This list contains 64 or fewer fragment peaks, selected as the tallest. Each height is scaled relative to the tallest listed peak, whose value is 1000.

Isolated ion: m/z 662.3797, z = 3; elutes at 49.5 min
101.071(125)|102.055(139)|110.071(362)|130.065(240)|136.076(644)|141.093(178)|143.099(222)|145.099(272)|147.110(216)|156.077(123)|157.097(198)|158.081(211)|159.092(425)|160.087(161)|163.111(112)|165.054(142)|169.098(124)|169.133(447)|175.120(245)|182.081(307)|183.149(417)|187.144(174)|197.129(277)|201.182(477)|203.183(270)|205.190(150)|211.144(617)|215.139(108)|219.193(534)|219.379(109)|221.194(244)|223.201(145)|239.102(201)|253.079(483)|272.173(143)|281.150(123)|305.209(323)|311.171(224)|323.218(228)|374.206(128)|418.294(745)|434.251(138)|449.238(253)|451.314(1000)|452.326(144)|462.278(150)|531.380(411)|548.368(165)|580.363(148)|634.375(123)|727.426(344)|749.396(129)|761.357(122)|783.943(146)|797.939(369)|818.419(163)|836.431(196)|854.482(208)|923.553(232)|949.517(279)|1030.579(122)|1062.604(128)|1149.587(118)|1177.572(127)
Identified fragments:
451.314,y1
580.363,y2
727.426,y3
923.553,y5
462.278,y5++
434.251,b1
634.375,b3
749.396,b4
836.431,b5
949.517,b6
1062.604,b7
818.419,b5-H2O
102.055,immonium E
Shortlist:
- [+304.2054]-ETVN[+0.9840]SLLPVFEK[+304.2054] (firm, 99%)
PTMs: an iTRAQ 8-plex tag on the N-terminus, deamidation on N4 and an iTRAQ 8-plex tag on K12
Chemical formula: C77[13C]14H149N19[15N]2O27
Intensity explained: 20%
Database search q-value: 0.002
Protein: Translational activator GCN1 (C7M84_016804, A0A423SM26)
Residues: 1118-1129
Taxon: Penaeus vannamei
Neutral mass: 1984.117 Da

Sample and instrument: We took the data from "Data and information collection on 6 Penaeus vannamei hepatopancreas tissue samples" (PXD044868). The sample is from Penaeus vannamei. Sample conditions: material: hepatopancreas; treatment: white spot syndrome virus infection; time: 12 h post infection. The protease used was trypsin. Run on Q Exactive HF.